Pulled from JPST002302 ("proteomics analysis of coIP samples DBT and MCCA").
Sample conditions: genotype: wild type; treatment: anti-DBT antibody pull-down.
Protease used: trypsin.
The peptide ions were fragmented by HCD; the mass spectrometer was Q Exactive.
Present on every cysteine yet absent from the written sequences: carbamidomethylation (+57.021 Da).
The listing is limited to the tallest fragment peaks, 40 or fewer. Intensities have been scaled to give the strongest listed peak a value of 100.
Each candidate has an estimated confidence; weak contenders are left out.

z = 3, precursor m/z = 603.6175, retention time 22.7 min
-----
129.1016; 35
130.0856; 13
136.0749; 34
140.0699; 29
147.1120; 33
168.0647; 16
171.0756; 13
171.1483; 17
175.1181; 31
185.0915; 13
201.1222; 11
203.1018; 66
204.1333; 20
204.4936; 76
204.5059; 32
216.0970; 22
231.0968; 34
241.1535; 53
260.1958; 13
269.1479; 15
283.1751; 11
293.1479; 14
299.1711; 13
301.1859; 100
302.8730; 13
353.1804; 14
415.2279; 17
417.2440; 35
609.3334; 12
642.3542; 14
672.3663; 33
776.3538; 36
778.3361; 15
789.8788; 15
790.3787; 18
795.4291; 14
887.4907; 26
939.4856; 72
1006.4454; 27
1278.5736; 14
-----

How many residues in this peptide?
Number of residues: 16.

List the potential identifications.
TEFDREIDMGSLNPGK
How sure: high

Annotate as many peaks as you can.
y1-H2O 129.10, y1-NH3 130.09, y1 147.11, a2 203.10, y2 204.13, b2 231.10, y3-H2O 283.18, y6-H2O++ 299.17, y3 301.19, y4 415.23, y7 672.37, b6 778.34, y14++ 789.88, y14++ 13C 790.38, b8 1006.45

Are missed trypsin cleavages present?
1 in total, after R5.